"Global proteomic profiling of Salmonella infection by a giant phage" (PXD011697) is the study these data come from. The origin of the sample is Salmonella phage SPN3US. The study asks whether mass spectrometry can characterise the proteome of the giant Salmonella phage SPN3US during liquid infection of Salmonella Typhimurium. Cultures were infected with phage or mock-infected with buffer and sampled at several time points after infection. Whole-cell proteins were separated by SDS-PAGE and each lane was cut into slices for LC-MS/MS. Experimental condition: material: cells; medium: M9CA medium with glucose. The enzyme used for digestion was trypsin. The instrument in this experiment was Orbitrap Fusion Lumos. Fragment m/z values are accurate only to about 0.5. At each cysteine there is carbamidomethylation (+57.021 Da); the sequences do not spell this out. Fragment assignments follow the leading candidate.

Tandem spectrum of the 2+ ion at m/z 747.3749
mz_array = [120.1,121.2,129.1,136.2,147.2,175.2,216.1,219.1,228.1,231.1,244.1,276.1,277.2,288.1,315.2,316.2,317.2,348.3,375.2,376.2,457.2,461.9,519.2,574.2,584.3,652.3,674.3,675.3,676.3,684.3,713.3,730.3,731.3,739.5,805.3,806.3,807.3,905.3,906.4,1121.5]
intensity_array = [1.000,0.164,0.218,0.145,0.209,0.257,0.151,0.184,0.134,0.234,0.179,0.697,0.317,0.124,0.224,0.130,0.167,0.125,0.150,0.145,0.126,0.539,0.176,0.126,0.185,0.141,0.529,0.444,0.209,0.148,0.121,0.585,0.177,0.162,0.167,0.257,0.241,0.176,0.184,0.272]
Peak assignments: 147.2 y1 +K, 674.3 y7, 805.3 y8 +M, 129.1 b2 +GA, 276.1 b3 +F, 375.2 b4 +V, 461.9 b5 +S, 120.1 immonium F
Proposed peptides:
1. GAFVSQVMPNSSAAK - 99%
Modified residues: none
Calculated mass: 1492.7344 Da
Mass error: +0.6 ppm
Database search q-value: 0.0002
Measured neutral mass: 1492.735 Da
Order not fixed by the main ion series: G1-A2, Q6-V7, P9-A14